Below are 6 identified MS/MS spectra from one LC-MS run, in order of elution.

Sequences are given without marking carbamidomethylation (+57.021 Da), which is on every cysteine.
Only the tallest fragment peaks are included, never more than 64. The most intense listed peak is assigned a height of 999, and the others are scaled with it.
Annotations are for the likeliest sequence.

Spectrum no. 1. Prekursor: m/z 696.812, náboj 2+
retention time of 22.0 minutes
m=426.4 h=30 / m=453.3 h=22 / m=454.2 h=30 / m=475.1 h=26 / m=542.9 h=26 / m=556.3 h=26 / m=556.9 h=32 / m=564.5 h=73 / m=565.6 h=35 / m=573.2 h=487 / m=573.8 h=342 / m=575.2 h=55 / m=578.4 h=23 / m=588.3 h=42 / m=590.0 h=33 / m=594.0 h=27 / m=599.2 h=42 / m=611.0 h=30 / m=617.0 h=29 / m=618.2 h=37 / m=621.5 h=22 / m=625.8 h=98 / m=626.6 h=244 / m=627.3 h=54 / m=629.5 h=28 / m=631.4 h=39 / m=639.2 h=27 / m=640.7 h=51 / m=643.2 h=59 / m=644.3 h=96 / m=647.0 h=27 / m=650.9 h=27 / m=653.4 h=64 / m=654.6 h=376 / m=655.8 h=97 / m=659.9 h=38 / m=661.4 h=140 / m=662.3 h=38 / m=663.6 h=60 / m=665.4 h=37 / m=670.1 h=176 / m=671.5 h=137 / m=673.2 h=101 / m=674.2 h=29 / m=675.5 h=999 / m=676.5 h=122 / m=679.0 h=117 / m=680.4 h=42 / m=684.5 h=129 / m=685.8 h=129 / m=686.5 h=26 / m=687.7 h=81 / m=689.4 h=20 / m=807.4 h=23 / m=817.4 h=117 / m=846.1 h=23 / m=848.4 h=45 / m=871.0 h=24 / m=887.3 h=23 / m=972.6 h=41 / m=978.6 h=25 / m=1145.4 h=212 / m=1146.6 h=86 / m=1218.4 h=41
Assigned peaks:
y10++	573.2
y10	1145.4
y7	817.4
y11-H2O++	644.3
y10 iso1	1146.6
parent-H2O++	687.7
y4	588.3
b11	1218.4
y5	689.4
Leading candidate: SCPACGATYHIR
Confidence in the match: confident, 99%
Calculated monoisotopic mass: 1391.6074 Da
Protein: Adenylate kinase (adk, A0AAC9QT25)
Observed mass: 1391.609 Da
Order not shown by the fragments: S1-C2, P3-C5, G6-A7, Y9-I11

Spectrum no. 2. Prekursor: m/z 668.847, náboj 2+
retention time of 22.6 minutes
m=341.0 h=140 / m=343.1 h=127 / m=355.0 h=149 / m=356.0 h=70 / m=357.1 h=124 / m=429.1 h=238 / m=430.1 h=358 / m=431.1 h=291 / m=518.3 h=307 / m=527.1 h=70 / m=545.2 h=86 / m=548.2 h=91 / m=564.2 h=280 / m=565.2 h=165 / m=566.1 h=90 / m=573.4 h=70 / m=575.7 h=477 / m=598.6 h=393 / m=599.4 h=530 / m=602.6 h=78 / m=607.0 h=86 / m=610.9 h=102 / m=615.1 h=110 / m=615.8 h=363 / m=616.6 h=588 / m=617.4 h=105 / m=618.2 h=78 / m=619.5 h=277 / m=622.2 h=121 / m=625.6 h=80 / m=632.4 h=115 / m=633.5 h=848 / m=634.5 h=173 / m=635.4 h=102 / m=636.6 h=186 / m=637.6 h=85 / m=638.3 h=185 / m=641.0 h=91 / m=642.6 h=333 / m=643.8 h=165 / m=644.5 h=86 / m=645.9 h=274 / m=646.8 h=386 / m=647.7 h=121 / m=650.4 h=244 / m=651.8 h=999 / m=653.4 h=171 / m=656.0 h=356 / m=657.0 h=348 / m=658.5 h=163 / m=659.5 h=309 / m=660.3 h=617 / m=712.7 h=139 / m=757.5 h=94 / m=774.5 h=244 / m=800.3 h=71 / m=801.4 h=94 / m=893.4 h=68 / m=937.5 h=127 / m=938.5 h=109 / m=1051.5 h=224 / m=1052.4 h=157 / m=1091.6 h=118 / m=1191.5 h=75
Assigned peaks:
parent-H2O++	660.3
y10++	575.7
y5	518.3
y11++	619.5
y7	774.5
y9	1051.5
y9 iso1	1052.4
y8	937.5
b10	1091.6
b7-H2O	801.4
b5-H2O	545.2
Leading candidate: VSVNYQQGSQVK
Confidence in the match: confident, 99%
Calculated monoisotopic mass: 1335.6783 Da
Observed mass: 1335.679 Da
Order not shown by the fragments: G8-Q10, V11-K12

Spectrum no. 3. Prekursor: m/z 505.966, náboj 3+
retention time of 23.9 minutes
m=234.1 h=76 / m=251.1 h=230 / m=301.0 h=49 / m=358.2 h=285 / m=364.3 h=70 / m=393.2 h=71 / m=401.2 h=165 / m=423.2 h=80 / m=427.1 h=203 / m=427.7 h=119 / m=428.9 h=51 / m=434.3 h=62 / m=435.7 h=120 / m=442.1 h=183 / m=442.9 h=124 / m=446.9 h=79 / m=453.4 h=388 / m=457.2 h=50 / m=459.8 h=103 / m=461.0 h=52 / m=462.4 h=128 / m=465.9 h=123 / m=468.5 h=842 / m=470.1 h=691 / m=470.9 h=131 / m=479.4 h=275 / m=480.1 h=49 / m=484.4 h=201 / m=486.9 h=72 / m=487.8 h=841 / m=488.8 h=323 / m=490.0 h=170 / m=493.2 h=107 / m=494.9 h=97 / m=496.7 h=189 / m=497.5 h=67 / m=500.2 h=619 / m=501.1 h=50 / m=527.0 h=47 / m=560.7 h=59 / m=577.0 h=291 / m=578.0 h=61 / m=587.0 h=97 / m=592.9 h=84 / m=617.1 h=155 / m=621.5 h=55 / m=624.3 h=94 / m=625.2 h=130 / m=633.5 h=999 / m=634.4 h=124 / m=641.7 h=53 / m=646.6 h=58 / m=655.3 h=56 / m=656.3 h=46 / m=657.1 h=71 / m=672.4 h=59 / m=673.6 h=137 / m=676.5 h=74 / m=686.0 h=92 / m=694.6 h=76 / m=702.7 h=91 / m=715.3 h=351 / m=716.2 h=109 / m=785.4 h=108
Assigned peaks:
y12++	633.5
y13+++	468.5
parent-H2O+++	500.2
y7	715.3
y11++	577.0
y7++	358.2
b2	251.1
b7++	401.2
y7 iso1	716.2
b12++	657.1
b3	364.3
b6-H2O	655.3
Leading candidate: IHIHTAKPGMIIGK
Confidence in the match: fairly confident, 90%
Calculated monoisotopic mass: 1514.8755 Da
Protein: Small ribosomal subunit protein uS3 (rpsC, A0A0U3E0D1)
Observed mass: 1514.876 Da
Order not shown by the fragments: H4-K7, P8-I12, G13-K14

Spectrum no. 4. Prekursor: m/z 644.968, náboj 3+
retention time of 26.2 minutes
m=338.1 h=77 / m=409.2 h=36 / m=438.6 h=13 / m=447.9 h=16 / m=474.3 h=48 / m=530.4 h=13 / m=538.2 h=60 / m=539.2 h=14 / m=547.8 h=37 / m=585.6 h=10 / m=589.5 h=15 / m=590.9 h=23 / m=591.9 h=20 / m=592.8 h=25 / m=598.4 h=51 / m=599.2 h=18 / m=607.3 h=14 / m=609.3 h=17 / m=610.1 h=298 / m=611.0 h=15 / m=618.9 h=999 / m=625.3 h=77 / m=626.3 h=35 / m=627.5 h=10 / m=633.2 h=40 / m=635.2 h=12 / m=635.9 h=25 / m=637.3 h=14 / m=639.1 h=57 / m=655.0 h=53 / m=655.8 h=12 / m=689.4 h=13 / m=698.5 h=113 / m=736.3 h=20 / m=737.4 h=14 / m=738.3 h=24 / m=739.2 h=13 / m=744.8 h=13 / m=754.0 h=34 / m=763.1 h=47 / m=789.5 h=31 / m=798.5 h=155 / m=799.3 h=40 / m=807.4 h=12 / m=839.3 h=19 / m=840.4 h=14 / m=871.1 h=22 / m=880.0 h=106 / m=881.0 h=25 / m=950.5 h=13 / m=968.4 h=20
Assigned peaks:
b16++	798.5
b14++	698.5
b17++	880.0
y5	625.3
y2	338.1
y4	538.2
b13++	655.0
b12++	598.4
b10-H2O++	474.3
b11++	547.8
y3	409.2
y5 iso1	626.3
y6	738.3
y4 iso1	539.2
y6 iso1	739.2
Leading candidate: HANPCGVASAETISEAYR
Confidence in the match: confident, 99%
Calculated monoisotopic mass: 1931.8796 Da
Observed mass: 1931.882 Da
Order not shown by the fragments: H1-E11

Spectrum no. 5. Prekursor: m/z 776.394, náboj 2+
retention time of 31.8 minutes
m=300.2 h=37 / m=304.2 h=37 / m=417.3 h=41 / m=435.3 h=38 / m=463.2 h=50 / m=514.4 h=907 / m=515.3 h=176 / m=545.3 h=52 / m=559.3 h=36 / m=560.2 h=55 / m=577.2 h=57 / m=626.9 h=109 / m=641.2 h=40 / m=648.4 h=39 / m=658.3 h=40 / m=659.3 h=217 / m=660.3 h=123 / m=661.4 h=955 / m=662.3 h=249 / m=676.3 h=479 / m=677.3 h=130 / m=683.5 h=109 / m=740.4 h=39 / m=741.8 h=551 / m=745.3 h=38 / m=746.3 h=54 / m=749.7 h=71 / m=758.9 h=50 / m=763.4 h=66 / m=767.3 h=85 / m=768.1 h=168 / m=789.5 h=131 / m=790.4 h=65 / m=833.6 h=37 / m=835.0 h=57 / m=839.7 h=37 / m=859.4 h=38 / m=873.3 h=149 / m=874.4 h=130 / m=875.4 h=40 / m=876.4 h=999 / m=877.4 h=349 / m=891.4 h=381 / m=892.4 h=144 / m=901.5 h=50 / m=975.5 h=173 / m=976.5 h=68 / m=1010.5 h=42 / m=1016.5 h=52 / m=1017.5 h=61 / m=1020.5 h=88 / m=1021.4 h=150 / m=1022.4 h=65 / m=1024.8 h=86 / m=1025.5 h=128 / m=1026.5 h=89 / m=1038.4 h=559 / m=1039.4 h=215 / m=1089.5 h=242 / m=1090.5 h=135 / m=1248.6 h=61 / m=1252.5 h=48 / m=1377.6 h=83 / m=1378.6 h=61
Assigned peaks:
y7	876.4
y5	661.4
y4	514.4
b9	1038.4
b6	676.3
b8	891.4
y7 iso1	877.4
y5 iso1	662.3
y9	1089.5
b6-NH3	659.3
b9 iso1	1039.4
y4 iso1	515.3
y8	975.5
b9-NH3	1021.4
b8-H2O	873.3
b8 iso1	892.4
y9 iso1	1090.5
y6	789.5
b6 iso1	677.3
b6-NH3 iso1	660.3
y10++	626.9
y11++	683.5
b9-H2O	1020.5
parent-H2O++	767.3
b12	1377.6
y8 iso1	976.5
b7	763.4
y6 iso1	790.4
b9-NH3 iso1	1022.4
b12 iso1	1378.6
b11	1248.6
b5	577.2
b5-NH3	560.2
b7-NH3	746.3
y9++	545.3
b4	463.2
y10	1252.5
a9	1010.5
y3	417.3
b6-H2O	658.3
a6	648.4
y7-NH3	859.4
a4	435.3
b7-H2O	745.3
y2	304.2
b3	300.2
b5-H2O	559.3
Leading candidate: ADLYNVSQFPIER
Confidence in the match: confident, 99%
Calculated monoisotopic mass: 1550.7729 Da
Observed mass: 1550.773 Da
Order not shown by the fragments: A1-D2

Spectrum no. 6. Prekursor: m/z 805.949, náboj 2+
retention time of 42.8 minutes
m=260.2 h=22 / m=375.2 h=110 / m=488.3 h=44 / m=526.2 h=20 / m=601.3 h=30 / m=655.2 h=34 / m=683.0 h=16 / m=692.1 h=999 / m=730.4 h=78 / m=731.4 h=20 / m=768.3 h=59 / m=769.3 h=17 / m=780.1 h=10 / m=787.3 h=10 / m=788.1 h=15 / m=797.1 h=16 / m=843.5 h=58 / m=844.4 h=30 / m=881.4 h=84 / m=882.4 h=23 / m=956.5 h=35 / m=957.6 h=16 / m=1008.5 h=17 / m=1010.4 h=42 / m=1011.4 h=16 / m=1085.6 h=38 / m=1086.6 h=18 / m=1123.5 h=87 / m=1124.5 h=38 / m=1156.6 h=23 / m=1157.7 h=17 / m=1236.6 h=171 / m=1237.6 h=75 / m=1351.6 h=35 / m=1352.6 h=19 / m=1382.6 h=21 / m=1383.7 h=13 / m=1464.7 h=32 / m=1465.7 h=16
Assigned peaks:
y12++	692.1
b11	1236.6
y3	375.2
b10	1123.5
b8	881.4
y6	730.4
b11 iso1	1237.6
b7	768.3
y7	843.5
y4	488.3
b9	1010.4
y9	1085.6
b10 iso1	1124.5
y8	956.5
b12	1351.6
b6	655.2
b13	1464.7
y7 iso1	844.4
y5	601.3
b8 iso1	882.4
y10	1156.6
y2	260.2
y12	1382.6
b5	526.2
y6 iso1	731.4
b12 iso1	1352.6
y9 iso1	1086.6
b7 iso1	769.3
y10 iso1	1157.7
b13 iso1	1465.7
b9 iso1	1011.4
y8 iso1	957.6
y12 iso1	1383.7
Leading candidate: LDPEAEILEILDIK
Confidence in the match: confident, 99%
Calculated monoisotopic mass: 1609.8815 Da
Protein: Ig-like domain-containing protein (PTZ04_20525, A0ABT5UUK4)
Observed mass: 1609.883 Da
Order not shown by the fragments: L1-D2, P3-E4

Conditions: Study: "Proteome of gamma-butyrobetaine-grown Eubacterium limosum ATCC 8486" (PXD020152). The sample derives from Eubacterium limosum. Experimental condition: strain: ATCC 8486; genome: CP019962.1; material: cells; treatment: gamma-butyrobetaine as growth substrate; dose: 50 mM; medium: defined anaerobic low salt medium. Protein cleavage by trypsin. Spectra from Orbitrap Fusion. Fragment m/z values are accurate only to about 0.5.